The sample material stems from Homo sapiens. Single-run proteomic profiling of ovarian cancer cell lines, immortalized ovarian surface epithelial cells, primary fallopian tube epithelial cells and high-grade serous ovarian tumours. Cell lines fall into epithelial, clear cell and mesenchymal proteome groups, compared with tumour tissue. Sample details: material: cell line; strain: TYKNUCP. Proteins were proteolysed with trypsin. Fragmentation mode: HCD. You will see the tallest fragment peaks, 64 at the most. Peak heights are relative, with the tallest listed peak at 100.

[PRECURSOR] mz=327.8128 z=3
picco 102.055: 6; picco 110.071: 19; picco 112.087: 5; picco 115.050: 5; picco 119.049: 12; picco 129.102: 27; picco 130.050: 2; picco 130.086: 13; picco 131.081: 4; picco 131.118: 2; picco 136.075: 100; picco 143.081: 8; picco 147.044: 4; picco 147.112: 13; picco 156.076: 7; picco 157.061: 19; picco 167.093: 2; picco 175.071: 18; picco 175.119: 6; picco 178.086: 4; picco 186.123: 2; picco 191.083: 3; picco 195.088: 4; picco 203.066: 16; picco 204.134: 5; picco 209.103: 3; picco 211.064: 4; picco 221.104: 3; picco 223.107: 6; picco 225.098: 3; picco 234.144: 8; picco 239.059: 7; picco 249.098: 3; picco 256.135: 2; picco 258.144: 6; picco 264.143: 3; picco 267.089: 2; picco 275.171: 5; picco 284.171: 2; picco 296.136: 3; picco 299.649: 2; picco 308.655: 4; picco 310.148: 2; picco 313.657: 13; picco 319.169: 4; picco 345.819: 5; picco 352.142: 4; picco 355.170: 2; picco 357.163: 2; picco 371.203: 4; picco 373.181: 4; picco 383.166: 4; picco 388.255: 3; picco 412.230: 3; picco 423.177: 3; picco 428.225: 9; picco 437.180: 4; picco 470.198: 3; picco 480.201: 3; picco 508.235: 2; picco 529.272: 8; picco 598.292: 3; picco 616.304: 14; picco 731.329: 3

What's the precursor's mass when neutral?
M = (m/z − 1.00728) × 3 = 980.417 Da.

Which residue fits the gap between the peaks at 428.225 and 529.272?
For a gap of 101.047, the match is threonine (T), with residue mass 101.048.

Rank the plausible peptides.
YSDSTGHSK (confidence 0.99)

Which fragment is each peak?
110.071 H immonium, 129.102 y1-H2O+, 130.086 y1-NH3+, 136.075 Y immonium, 147.112 y1+, 167.093 internal GH-CO, 175.071 internal SD-CO, 195.088 internal GH, 203.066 internal SD, 223.107 a2+, 225.098 internal HS, 234.144 y2+, 256.135 y5-H2O++, 296.136 internal TGH, 299.649 y6-H2O++, 308.655 y6++, 357.163 y7-H2O++, 371.203 y3+, 383.166 internal STGH, 428.225 y4+, 529.272 y5+, 598.292 y6-H2O+, 616.304 y6+, 731.329 y7+

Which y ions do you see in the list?
y1, y2, y3, y4, y5, y6 and y7.

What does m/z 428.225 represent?
Peak at m/z 428.225, assigned y4+: the last 4 residues (GHSK), charge 1+.

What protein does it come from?
WW domain-containing adapter protein with coiled-coil (WAC, Q9BTA9), residues 69 to 77.

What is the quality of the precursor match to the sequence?
The calculated m/z equals 327.8139; accordingly, the error equals -3.4 ppm.